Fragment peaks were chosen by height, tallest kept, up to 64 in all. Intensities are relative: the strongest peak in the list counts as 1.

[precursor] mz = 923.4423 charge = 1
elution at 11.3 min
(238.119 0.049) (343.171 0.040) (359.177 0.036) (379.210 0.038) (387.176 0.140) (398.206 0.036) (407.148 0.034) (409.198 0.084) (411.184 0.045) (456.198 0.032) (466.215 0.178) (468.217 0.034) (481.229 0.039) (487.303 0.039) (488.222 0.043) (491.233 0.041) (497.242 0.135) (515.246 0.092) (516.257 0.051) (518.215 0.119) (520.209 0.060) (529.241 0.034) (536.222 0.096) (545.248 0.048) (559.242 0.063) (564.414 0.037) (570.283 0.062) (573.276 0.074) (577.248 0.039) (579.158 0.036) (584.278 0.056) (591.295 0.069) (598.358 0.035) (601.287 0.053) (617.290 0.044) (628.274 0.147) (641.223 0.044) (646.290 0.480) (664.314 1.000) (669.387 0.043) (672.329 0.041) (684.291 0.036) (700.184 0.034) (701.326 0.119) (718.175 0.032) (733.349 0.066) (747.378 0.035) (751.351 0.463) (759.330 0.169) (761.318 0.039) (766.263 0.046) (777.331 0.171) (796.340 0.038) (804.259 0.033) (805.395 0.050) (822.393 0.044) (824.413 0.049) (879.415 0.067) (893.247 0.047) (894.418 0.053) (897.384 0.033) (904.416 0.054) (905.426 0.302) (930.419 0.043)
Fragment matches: 409.198 is y3; 466.215 is y4; 664.314 is y6; 751.351 is y7; 822.393 is y8; 515.246 is b6; 646.290 is b7; 777.331 is b8; 733.349 is y7-H2O; 497.242 is b6-H2O; 628.274 is b7-H2O; 759.330 is b8-H2O; 905.426 is precursor-H2O; 387.176 is int PTGM; 518.215 is int PTGMM; 516.257 is b6 iso1
ID: TASPTGMMK (99%)
Molecular formula: C37H66N10O13S2 | Mass error: +10.6 ppm | Bonds covered: 7 of 8 | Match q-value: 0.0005 | Precursor neutral mass: 922.435 Da | Stretches of unproven order: P4-T5

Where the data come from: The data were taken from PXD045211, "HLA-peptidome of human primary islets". In terms of species, the sample is from Homo sapiens. Sample details: material: pancreatic islets; clinical group: non-diabetic donor; treatment: none (untreated); extract: HLA class I-bound peptides (W6/32 immunoprecipitation). The analysis was done without digesting the sample with a protease. MS used: timsTOF SCP.